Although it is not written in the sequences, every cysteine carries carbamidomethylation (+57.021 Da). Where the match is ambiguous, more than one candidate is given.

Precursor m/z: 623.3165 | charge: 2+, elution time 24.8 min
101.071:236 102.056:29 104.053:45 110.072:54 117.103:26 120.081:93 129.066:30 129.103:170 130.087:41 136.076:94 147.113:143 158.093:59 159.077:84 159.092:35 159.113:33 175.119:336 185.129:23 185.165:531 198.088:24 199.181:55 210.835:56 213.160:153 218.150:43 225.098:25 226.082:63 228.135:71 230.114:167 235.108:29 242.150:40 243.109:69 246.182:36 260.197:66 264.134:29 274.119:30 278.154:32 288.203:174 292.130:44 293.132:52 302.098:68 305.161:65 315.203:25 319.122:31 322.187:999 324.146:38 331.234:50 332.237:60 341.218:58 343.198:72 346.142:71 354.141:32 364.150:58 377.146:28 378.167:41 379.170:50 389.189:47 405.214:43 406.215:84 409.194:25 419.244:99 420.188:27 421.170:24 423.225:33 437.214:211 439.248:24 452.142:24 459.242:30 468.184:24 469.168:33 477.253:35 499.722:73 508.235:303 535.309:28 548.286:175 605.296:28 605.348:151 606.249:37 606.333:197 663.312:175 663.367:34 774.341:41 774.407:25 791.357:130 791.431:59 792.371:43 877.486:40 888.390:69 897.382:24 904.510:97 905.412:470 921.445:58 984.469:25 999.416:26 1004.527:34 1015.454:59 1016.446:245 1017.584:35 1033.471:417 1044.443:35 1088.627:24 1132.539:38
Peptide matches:
1. LVQNQDEMLR (0.99)
Molecular formula: C51H88N16O18S
Theoretical neutral mass: 1244.6183 Da
Matched intensity: 41%
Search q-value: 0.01
Measured neutral mass: 1244.618 Da
Order not shown by the fragments: N4-Q5
What each peak is:
175.119,y1
288.203,y2
419.244,y3
548.286,y4
663.312,y5
905.412,y7
1033.471,y8
1132.539,y9
213.160,b2
341.218,b3
158.093,y1-17
774.341,y6-17
888.390,y7-17
1015.454,y8-18
1016.446,y8-17
508.235,y8-18^2
185.165,a2
101.071,immonium Q
102.056,immonium E
104.053,immonium M

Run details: Proteins were proteolysed with trypsin. Source instrument: Q Exactive HF.